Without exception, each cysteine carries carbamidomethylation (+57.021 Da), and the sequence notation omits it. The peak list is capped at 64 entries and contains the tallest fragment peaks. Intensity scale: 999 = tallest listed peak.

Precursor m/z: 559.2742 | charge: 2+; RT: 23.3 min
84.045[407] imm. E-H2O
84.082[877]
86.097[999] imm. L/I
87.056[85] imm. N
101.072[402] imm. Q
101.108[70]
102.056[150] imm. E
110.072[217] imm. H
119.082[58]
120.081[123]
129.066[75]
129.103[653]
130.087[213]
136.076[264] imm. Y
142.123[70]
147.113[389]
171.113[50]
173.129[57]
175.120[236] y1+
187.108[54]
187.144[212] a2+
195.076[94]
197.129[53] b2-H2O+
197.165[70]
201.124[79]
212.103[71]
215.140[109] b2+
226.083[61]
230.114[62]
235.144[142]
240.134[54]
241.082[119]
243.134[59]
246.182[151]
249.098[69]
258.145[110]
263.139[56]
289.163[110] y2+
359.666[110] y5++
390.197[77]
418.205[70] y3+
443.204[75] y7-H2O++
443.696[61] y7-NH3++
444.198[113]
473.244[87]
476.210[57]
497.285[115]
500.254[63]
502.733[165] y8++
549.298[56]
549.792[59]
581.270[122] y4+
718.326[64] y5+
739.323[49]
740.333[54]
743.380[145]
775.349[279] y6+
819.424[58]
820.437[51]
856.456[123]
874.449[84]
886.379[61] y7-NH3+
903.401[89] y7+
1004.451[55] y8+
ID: ITQGHYENR (confidence 0.99)
Mods: none
Calculated monoisotopic mass: 1116.5312 Da
Intensity explained: 46%
Order taken from the database: none

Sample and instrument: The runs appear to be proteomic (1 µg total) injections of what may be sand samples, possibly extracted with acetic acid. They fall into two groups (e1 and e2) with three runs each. Proteolysis: trypsin. The fragments were produced by HCD.